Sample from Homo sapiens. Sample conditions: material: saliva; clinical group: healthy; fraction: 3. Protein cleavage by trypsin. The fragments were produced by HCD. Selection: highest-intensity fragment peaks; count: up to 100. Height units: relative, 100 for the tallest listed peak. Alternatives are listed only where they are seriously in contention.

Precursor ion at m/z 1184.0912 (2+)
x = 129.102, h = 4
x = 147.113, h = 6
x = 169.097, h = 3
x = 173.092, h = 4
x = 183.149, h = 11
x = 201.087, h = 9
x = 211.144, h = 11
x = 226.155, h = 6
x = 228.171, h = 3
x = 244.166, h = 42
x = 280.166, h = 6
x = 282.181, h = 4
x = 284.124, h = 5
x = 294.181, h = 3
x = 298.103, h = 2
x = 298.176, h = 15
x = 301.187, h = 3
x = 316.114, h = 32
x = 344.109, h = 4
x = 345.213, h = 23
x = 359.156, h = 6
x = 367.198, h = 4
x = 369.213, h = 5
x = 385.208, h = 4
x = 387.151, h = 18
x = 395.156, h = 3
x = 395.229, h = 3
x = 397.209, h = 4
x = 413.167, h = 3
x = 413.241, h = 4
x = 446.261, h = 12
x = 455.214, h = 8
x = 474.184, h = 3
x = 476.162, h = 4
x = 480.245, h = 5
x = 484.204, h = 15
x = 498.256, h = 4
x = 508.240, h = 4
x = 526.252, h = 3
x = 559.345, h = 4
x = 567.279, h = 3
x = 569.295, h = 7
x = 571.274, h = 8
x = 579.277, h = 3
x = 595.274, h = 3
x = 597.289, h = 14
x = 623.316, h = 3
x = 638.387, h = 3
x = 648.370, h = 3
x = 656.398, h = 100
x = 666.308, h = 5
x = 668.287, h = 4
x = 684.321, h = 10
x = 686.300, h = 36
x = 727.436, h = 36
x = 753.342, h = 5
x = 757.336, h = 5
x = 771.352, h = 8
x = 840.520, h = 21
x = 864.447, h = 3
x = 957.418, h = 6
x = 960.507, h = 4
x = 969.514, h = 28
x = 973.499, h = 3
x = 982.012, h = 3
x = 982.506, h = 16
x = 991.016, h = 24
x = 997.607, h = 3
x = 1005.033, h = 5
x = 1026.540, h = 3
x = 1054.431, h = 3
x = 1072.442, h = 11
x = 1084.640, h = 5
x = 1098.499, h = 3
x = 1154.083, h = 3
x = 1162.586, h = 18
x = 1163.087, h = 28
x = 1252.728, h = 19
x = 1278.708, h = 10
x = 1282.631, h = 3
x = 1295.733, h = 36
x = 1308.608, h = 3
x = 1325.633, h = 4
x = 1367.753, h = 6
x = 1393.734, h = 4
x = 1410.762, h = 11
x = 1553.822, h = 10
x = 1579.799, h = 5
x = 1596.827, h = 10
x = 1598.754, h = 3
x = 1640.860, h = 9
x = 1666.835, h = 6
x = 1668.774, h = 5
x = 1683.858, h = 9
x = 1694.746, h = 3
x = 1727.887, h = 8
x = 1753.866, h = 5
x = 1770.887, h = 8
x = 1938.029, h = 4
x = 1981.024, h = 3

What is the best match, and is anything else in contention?
AEDAPLSSGEDPNSR[Deamidated]LAPLTTPK (0.99)

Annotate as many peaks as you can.
147.113 -> y1 | 244.166 -> y2 | 345.213 -> y3 | 446.261 -> y4 | 559.345 -> y5 | 656.398 -> y6 | 727.436 -> y7 | 840.520 -> y8 | 997.607 -> y9 | 1084.640 -> y10 | 1295.733 -> y12 | 648.370 -> y12++ | 1410.762 -> y13 | 1596.827 -> y15 | 1683.858 -> y16 | 1770.887 -> y17 | 1981.024 -> y19 | 991.016 -> y19++ | 1026.540 -> y20++ | 201.087 -> b2 | 316.114 -> b3 | 387.151 -> b4 | 484.204 -> b5 | 597.289 -> b6 | 684.321 -> b7 | 771.352 -> b8 | 957.418 -> b10 | 1072.442 -> b11 | 129.102 -> y1-H2O | 226.155 -> y2-H2O | 638.387 -> y6-H2O | 1278.708 -> y12-NH3 | 1393.734 -> y13-NH3 | 1579.799 -> y15-NH3 | 1666.835 -> y16-NH3 | 1753.866 -> y17-NH3 | 982.012 -> y19-H2O++ | 982.506 -> y19-NH3++ | 298.103 -> b3-H2O | 579.277 -> b6-H2O | 666.308 -> b7-H2O | 753.342 -> b8-H2O | 1054.431 -> b11-H2O | 1694.746 -> b17-NH3 | 173.092 -> a2 | 359.156 -> a4 | 569.295 -> a6 | 169.097 -> int AP | 183.149 -> int PL-CO | 211.144 -> int PL | 280.166 -> int PLS-H2O | 282.181 -> int APL | 284.124 -> int DAP | 298.176 -> int PLS | 369.213 -> int APLS | 385.208 -> int PLSS | 397.209 -> int DAPL | 413.167 -> int EDAP | 413.241 -> int PLTT | 571.274 -> int PLSSGE

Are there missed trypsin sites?
Count: 0.

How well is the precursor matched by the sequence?
The expected m/z is 1184.0874, making the error +3.3 ppm.

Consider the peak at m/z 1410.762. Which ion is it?
The ion y13 gives the peak at m/z 1410.762; it corresponds to the last 13 residues (DPNSRLAPLTTPK), charge 1+.